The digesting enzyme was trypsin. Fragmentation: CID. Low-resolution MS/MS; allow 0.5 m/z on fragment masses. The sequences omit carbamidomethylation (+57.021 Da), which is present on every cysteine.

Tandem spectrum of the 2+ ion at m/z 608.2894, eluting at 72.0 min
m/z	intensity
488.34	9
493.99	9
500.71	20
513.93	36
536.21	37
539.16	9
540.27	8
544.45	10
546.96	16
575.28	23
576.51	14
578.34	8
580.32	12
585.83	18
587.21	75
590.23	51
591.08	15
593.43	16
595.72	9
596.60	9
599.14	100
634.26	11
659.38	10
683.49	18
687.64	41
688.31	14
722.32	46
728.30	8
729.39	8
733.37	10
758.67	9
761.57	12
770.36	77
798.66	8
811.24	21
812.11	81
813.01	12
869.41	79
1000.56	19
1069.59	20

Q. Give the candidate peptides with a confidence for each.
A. GSAMFM(ox)SDLIK
Match confidence: confident

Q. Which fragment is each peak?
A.
  488.34 y4
  500.71 y8++
  536.21 y9++
  575.28 y5
  599.14 parent-H2O++
  722.32 y6
  728.30 b7
  869.41 y7
  1000.56 y8

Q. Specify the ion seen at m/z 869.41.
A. The signal at m/z 869.41 corresponds to y7, namely the last 7 residues (FMSDLIK), charge 1+.

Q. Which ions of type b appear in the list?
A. b7.

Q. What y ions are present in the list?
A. y4, y5, y6, y7, y8 and y9.

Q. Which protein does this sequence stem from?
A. Hypoxanthine-guanine phosphoribosyltransferase (hpt, P65827), residues 43 to 53.